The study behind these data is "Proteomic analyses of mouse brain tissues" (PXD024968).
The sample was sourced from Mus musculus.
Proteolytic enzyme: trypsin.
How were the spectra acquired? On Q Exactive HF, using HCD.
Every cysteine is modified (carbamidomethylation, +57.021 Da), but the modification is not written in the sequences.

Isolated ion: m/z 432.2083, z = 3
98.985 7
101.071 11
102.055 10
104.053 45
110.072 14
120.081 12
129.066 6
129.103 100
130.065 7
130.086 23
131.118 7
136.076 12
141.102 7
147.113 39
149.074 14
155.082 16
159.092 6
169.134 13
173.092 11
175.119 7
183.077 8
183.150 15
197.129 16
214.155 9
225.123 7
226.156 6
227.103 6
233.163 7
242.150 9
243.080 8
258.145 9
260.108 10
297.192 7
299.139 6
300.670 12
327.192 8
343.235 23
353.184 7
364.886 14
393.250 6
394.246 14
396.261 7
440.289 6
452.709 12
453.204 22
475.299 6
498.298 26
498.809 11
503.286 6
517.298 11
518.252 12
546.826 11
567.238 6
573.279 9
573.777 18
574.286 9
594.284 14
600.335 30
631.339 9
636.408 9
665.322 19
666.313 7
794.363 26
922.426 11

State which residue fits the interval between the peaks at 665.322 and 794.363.
A residue mass of 129.043, that of glutamate (E), matches the observed gap of 129.041.

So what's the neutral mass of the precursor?
(m/z − 1.00728) × 3 = 1293.603 Da.

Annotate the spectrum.
y(1) +K 147.113, y(4) +CMR 594.284, y(5) +A 665.322, y(6) +E 794.363, y(7) +Q 922.426, y(8)(2+) +L 518.252, b(2) +MQ 260.108, y(1)-H2O 129.103, y(1)-NH3 130.086, y(7)-H2O(2+) 452.709, y(7)-NH3(2+) 453.204, y(9)-H2O(2+) 573.279, y(9)-NH3(2+) 573.777, b(2)-NH3 243.080, imm. Q 101.071, imm. E 102.055, imm. M 104.053

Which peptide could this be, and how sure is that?
MQLQEACMRK, probability 99%

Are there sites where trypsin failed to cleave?
Yes: after R9 (1 in all).

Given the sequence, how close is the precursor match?
From the calculated m/z, 432.2070, an error of +3.0 ppm follows.